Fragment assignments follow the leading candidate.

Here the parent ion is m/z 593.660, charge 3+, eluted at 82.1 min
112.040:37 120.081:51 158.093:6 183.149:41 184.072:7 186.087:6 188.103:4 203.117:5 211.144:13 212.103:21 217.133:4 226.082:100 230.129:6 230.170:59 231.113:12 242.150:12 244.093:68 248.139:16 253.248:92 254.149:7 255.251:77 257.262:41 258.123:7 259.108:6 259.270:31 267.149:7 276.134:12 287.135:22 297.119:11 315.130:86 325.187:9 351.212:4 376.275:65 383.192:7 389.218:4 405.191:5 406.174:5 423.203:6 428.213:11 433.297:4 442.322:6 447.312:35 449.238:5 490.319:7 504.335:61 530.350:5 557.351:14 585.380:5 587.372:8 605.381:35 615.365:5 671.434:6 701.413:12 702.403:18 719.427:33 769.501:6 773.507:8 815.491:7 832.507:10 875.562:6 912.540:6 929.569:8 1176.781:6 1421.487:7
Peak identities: {"376.275": "y1", "447.312": "y2", "504.335": "y3", "605.381": "y4", "719.427": "y5", "832.507": "y6", "929.569": "y7", "244.093": "b2", "315.130": "b3", "428.213": "b4", "587.372": "y4-H2O", "701.413": "y5-H2O", "702.403": "y5-NH3", "351.212": "y5-H2O++", "912.540": "y7-NH3", "226.082": "b2-H2O", "297.119": "b3-H2O", "287.135": "a3", "158.093": "internal NA-CO", "183.149": "internal PL-CO", "186.087": "internal NA", "211.144": "internal PL", "242.150": "internal IQ", "248.139": "internal QF-CO", "276.134": "internal QF", "325.187": "internal PLN", "389.218": "internal IQF", "423.203": "internal QFF", "120.081": "imm. F", "230.170": "cleaved tag"}
Peptide call: (+42.01)-SNAIQFFPLNTGAK(+229.16), 99%
PTMs: acetylation on the N-terminus and a TMT 6/10/11-plex tag on K14; Formula: C79[13C]4H128N19[15N]O23; Monoisotopic mass: 1777.9566 Da; Explained intensity: 63%; Source protein: NADPH-dependent aldo-keto reductase (KIW84_043343, A0A9D4XF56); Species: Pisum sativum; Observed mass: 1777.958 Da; Order taken from the database: S1-N2, Q5-F7

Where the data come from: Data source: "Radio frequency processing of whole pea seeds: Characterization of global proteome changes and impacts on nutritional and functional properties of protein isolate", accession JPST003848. organism=Lathyrus oleraceus subsp. oleraceus. Sample details: material: seed protein isolate. The proteins had been digested by trypsin. Acquisition was done on Q Exactive.